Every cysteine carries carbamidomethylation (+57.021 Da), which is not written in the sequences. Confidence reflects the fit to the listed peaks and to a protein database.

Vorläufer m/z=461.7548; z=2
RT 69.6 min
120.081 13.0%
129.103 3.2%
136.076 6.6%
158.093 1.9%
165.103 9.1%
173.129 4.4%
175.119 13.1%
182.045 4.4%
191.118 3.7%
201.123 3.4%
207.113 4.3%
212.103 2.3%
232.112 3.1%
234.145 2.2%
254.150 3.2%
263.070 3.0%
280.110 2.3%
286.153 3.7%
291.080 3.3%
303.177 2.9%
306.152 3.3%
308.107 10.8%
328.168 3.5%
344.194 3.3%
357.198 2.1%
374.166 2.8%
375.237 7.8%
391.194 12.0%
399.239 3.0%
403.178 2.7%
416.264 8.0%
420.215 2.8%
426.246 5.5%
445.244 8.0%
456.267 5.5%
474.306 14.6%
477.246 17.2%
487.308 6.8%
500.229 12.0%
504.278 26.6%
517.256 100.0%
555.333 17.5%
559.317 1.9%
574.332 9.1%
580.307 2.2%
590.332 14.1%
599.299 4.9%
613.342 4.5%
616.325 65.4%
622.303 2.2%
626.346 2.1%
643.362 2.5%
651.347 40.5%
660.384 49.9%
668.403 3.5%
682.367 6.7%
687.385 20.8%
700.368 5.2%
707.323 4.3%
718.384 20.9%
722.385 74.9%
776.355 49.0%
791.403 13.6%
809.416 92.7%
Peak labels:
- imm. F, 120.081
- y1-NH3, 158.093
- a2, 173.129
- y1, 175.119
- b2, 201.123
- b3-H2O, 254.150
- y2-H2O, 286.153
- y3-NH3, 374.166
- y3, 391.194
- y4, 504.278
- y5, 651.347
- y6, 722.385
- y7-H2O, 791.403
- y7, 809.416
Possible peptides: {"LSAFLSER": "99%"}
PTMs: none; Monoisotopic mass: 921.4920 Da; Precursor mass error: +3.3 ppm; Bond coverage: 6 of 7; Precursor neutral mass: 921.495 Da

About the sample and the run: Species listed for the study: Homo sapiens and Toxoplasma gondii RH. The study tests whether the transcription factors AP2XII-1 and AP2XI-2 repress merozoite genes in Toxoplasma tachyzoites. Human fibroblasts were infected with an RH strain in which both factors carry auxin-inducible degrons. The cells were treated with indole-3-acetic acid for 24, 32 or 48 h or mock-treated, and whole-proteome changes were measured in three biological replicates per condition. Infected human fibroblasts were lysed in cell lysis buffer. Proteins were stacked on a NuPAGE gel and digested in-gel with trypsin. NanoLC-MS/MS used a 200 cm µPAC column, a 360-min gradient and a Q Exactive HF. Sample details: strain: RH AP2XII-1 mAID / AP2XI-2 mAID; material: infected human foreskin fibroblast cells; genotype: AP2XII-1 and AP2XI-2 conditional double knockdown (auxin-inducible degron); treatment: indole-3-acetic acid (AP2 depletion); time: 48 h; medium: DMEM with 10% fetal bovine serum. Enzymatic digestion was performed using trypsin. Which instrument? Q Exactive HF.